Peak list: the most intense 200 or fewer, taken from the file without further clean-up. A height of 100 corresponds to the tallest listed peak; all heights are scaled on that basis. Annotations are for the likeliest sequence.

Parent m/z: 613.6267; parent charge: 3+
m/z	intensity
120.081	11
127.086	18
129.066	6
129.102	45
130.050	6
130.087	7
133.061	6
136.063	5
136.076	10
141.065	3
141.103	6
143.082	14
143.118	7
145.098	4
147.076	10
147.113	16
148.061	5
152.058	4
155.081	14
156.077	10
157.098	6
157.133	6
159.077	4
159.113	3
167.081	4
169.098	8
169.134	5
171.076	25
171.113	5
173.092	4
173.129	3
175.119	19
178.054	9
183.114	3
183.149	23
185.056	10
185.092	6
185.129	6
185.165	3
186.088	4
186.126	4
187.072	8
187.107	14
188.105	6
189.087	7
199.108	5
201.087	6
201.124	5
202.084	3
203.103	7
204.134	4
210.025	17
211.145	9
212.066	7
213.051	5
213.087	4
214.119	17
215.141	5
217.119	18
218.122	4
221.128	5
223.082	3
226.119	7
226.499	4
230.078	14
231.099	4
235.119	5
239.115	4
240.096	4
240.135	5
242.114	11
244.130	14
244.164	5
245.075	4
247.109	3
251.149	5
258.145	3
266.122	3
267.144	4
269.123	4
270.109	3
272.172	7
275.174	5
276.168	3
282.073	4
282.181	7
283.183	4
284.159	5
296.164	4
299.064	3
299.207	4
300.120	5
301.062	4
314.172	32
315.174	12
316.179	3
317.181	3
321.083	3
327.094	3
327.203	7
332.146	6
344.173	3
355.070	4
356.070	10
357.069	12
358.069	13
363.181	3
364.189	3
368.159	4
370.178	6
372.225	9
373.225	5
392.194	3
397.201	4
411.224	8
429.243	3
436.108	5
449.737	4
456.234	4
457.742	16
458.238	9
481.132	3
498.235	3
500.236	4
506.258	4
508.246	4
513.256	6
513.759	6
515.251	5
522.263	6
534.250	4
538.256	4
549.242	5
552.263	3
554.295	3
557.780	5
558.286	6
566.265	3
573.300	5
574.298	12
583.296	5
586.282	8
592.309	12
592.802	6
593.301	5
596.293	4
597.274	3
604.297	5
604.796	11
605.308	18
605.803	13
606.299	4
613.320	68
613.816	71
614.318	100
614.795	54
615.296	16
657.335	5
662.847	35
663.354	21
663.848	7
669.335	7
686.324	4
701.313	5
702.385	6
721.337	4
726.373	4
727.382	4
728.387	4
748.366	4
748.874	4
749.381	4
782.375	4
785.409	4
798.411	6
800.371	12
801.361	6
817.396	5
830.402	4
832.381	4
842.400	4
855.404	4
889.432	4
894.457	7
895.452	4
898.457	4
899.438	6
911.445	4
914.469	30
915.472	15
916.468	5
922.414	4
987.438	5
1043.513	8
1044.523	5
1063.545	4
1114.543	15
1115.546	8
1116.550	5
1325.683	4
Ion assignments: 662.847 y(12)++; 314.172 internal-IAE; 914.469 y(8)+; 663.354 y(12)++ isotope; 175.119 y(1)+; 605.308 y(11)-H2O++; 457.742 y(8)++; 1114.543 y(10)+; 915.472 y(8)+ isotope; 244.130 y(4)++; 230.078 b(2)+; 315.174 internal-IAE isotope; 574.298 y(5)+; 1115.546 y(10)+ isotope; 1043.513 y(9)+; 411.224 internal-PIAE; 212.066 b(2)-H2O+; 282.181 internal-PIA; 702.385 y(6)+; 513.256 y(9)-H2O++; 522.263 y(9)++; 513.759 y(9)-H2O++ isotope; 558.286 y(10)++ isotope; 213.051 b(2)-NH3+; 557.780 y(10)++; 1116.550 y(10)+ 2nd isotope; 916.468 y(8)+ 2nd isotope; 1044.523 y(9)+ isotope; 748.874 y(14)++ isotope; 748.366 y(14)++; 749.381 y(14)++ 2nd isotope; 269.123 internal-GNP; 202.084 a(2)+; 327.094 b(3)-NH3+; 276.168 y(2)+; 316.179 internal-IAE 2nd isotope
Peptide matches:
1) DNNGNPIAEPDKSNPTR	99%
Mods: none
Chemical formula: C74H119N25O30
Matched intensity: 22%
Precursor neutral mass: 1837.858 Da
Stretches of unproven order: D1-N2, G4-N5, P6-I7, P10-D11, N14-P15

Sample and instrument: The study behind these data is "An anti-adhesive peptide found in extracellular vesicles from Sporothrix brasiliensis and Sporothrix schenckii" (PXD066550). The sample derives from Sporothrix sp. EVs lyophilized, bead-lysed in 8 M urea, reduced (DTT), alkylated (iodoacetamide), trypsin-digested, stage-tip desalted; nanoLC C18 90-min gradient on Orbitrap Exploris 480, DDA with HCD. The proteins had been digested by trypsin. Note that the data were acquired on Orbitrap Exploris 480 with HCD fragmentation.